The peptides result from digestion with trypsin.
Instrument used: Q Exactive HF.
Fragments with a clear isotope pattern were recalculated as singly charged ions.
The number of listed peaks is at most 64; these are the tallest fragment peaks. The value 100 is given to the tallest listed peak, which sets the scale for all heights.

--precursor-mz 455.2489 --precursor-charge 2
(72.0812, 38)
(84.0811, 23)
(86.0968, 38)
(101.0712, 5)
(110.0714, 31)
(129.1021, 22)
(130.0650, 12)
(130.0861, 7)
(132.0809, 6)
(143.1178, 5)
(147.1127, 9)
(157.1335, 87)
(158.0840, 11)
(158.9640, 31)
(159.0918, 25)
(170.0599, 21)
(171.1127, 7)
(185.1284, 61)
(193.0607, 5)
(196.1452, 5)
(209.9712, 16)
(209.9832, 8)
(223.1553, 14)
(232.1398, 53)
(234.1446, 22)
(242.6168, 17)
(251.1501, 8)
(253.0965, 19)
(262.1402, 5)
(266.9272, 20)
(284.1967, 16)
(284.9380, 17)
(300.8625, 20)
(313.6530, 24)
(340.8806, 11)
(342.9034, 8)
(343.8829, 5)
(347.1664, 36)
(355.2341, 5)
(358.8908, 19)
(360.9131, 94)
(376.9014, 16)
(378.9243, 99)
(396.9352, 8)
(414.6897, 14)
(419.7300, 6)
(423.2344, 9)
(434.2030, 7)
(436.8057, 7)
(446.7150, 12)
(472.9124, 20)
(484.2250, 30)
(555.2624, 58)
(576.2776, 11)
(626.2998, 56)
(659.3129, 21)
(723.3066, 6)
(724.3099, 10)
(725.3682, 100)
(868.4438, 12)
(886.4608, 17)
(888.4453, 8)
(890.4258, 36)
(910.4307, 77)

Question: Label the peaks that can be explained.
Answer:
immonium V: 72.0812
immonium L/I: 86.0968
immonium H: 110.0714
VA-CO internal: 143.1178
a2+: 157.1335
VA internal: 171.1127
b2+: 185.1284
y2+: 232.1398
y4++: 242.6168
b3+: 284.1967
y6++: 313.6530
y3+: 347.1664
b4+: 355.2341
y8++: 419.7300
y4+: 484.2250
y5+: 555.2624
y6+: 626.2998
y7+: 725.3682

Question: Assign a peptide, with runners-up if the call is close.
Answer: AIVAAHN[Deamidated]GR (confidence 0.99)

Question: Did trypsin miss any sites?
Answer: Count: 0.

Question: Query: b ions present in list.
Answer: b2, b3 and b4.